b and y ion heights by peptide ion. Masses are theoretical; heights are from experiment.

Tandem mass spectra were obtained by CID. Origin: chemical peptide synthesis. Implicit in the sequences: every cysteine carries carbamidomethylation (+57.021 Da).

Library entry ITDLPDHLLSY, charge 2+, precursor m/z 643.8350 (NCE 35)
182.081 [3.6] "y1"
215.139 [7.5] "b2"
269.113 [51.6] "y2"
316.674 [0.1] "y5++"
330.166 [28.7] "b3"
374.187 [0.1] "y6++"
382.197 [2.9] "y3"
422.714 [1.3] "y7++"
443.250 [20.4] "b4"
453.240 [3.1] "b8++"
479.256 [1.0] "y8++"
495.281 [1.6] "y4"
509.782 [8.0] "b9++"
536.769 [0.3] "y9++"
553.298 [24.5] "b10++"
587.293 [4.7] "y10++"
632.340 [2.6] "y5"
655.330 [0.8] "b6"
747.367 [2.2] "y6"
792.389 [3.8] "b7"
844.420 [84.1] "y7"
905.473 [12.1] "b8"
957.504 [10.1] "y8"
1018.557 [100.0] "b9"
1072.531 [30.8] "y9"
1105.589 [29.3] "b10"
1173.579 [5.3] "y10"

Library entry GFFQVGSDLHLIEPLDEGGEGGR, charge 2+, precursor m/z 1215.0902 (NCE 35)
418.204 [2.3] "y4"
475.226 [1.1] "y5"
480.224 [1.8] "b4"
532.247 [12.9] "y6"
579.293 [1.9] "b5"
636.314 [0.5] "b6"
657.846 [0.8] "b12++"
661.290 [39.6] "y7"
722.367 [0.7] "b13++"
723.346 [2.5] "b7"
776.317 [7.1] "y8"
796.407 [1.3] "y15++"
827.435 [0.6] "b15++"
838.373 [1.9] "b8"
889.401 [2.7] "y9"
897.437 [1.8] "y17++"
925.948 [7.7] "y18++"
951.457 [7.4] "b9"
975.482 [6.4] "y19++"
986.454 [100.0] "y10"
1006.492 [1.2] "b19++"
1071.013 [3.4] "b20++"
1088.516 [20.3] "b10"
1099.524 [1.3] "b21++"
1115.496 [59.2] "y11"
1201.600 [29.4] "b11"
1228.580 [30.0] "y12"
1314.684 [54.5] "b12"
1341.664 [29.4] "y13"
1443.727 [59.2] "b13"
1478.723 [32.8] "y14"
1591.807 [30.4] "y15"
1653.864 [2.9] "b15"
1706.834 [6.6] "y16"
1768.891 [25.7] "b16"
1793.866 [3.2] "y17"
1850.888 [13.6] "y18"
1897.933 [5.1] "b17"
1949.956 [2.4] "y19"
1954.954 [1.0] "b18"

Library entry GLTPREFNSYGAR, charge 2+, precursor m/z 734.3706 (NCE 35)
246.156 [2.7] "y2"
272.160 [12.8] "b3"
303.178 [10.8] "y3"
334.162 [0.3] "y6++"
369.213 [1.9] "b4"
401.216 [2.2] "b7++"
458.238 [4.0] "b8++"
466.241 [22.5] "y4"
472.217 [2.1] "y8++"
525.314 [27.6] "b5"
550.268 [8.5] "y9++"
553.273 [61.0] "y5"
583.285 [10.9] "b10++"
598.794 [83.9] "y10++"
647.315 [14.0] "b12++"
649.318 [20.5] "y11++"
654.357 [39.6] "b6"
667.316 [31.8] "y6"
705.860 [39.0] "y12++"
801.425 [14.0] "b7"
814.384 [92.7] "y7"
915.468 [34.3] "b8"
943.427 [91.6] "y8"
1002.500 [30.3] "b9"
1099.528 [3.9] "y9"
1165.564 [39.3] "b10"
1196.581 [6.1] "y10"
1222.585 [31.7] "b11"
1293.622 [100.0] "b12"
1297.628 [0.7] "y11"

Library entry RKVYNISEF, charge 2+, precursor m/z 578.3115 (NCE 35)
166.086 [2.4] "y1"
274.171 [0.1] "b4++"
285.203 [3.4] "b2"
295.129 [5.7] "y2"
331.193 [0.3] "b5++"
382.161 [9.5] "y3"
384.272 [11.2] "b3"
387.735 [7.5] "b6++"
431.251 [9.5] "b7++"
495.245 [9.8] "y4"
495.772 [100.0] "b8++"
500.261 [1.9] "y8++"
547.335 [14.1] "b4"
609.288 [1.4] "y5"
661.378 [11.7] "b5"
772.351 [5.5] "y6"
774.462 [61.2] "b6"
861.494 [31.6] "b7"
871.420 [0.1] "y7"
990.537 [8.1] "b8"
999.515 [0.2] "y8"

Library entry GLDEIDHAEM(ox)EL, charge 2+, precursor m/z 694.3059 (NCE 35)
261.145 [2.5] "y2"
286.140 [1.4] "b3"
373.163 [0.7] "y6++"
408.180 [10.1] "y3"
415.182 [2.6] "b4"
426.198 [0.9] "b8++"
490.720 [0.3] "b9++"
528.266 [6.5] "b5"
537.222 [1.9] "y4"
564.237 [15.0] "b10++"
608.260 [2.6] "y5"
609.253 [3.8] "y10++"
628.759 [100.0] "b11++"
643.293 [2.0] "b6"
665.795 [12.7] "y11++"
745.319 [2.3] "y6"
780.352 [3.6] "b7"
851.389 [4.2] "b8"
860.345 [7.6] "y7"
973.430 [3.4] "y8"
980.432 [23.8] "b9"
1102.472 [1.5] "y9"
1127.467 [23.8] "b10"
1217.499 [1.5] "y10"
1256.510 [5.8] "b11"

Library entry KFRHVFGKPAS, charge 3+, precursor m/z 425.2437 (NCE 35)
177.087 [1.0] "y2"
230.132 [0.8] "y5++"
274.140 [22.3] "y3"
285.169 [14.8] "b4++"
303.666 [16.9] "y6++"
334.703 [48.6] "b5++"
353.200 [18.2] "y7++"
402.235 [8.4] "y4"
408.237 [40.1] "b6++"
432.272 [4.7] "b3"
436.748 [10.4] "b7++"
459.256 [48.4] "y5"
499.780 [19.7] "y9++"
500.796 [25.1] "b8++"
549.322 [8.7] "b9++"
569.331 [19.2] "b4"
573.314 [100.0] "y10++"
584.841 [16.3] "b10++"
606.325 [77.8] "y6"
668.399 [3.3] "b5"
705.393 [5.7] "y7"
815.468 [1.2] "b6"
842.452 [1.1] "y8"
872.489 [12.0] "b7"
1000.584 [0.1] "b8"